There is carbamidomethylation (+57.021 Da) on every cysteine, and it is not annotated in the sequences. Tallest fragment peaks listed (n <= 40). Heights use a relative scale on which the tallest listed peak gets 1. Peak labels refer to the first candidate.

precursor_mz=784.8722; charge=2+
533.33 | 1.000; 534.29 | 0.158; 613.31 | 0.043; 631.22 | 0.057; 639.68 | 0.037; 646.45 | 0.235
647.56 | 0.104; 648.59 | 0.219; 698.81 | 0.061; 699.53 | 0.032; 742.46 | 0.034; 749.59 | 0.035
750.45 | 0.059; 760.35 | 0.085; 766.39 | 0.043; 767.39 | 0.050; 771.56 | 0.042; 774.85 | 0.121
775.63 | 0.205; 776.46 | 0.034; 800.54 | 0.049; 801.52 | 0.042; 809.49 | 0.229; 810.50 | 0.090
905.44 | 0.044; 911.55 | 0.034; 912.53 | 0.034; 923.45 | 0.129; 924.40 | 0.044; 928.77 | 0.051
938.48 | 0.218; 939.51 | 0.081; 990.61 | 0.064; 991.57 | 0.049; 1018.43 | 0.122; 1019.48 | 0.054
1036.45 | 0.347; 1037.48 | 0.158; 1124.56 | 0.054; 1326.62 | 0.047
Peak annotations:
533.33,y5
534.29,y5 isotope
613.31,b5-H2O
631.22,b5
646.45,y6
647.56,y6 isotope
742.46,b6-H2O
760.35,b6
809.49,y7
810.50,y7 isotope
905.44,b7-H2O
923.45,b7
924.40,b7 isotope
938.48,y8
939.51,y8 isotope
1018.43,b8-H2O
1036.45,b8
1037.48,b8 isotope
1124.56,y9
1326.62,y11
Possible identities:
1. LEDSWEYLPGGFR, secure, 99%
Precursor mass error: -0.5 ppm | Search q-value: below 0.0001 | Order taken from the database: L1-E2, D3-S4, P9-R13

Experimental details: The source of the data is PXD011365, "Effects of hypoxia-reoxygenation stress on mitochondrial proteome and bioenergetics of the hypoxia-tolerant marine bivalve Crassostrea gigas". Sample origin: Magallana gigas. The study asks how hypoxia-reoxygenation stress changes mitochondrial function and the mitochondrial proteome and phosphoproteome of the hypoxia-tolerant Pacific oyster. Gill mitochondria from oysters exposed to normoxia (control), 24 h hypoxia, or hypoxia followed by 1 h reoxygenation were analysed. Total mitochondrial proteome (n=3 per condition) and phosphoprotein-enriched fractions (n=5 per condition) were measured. The peptides result from digestion with trypsin. Low-resolution MS/MS; allow 0.5 m/z on fragment masses.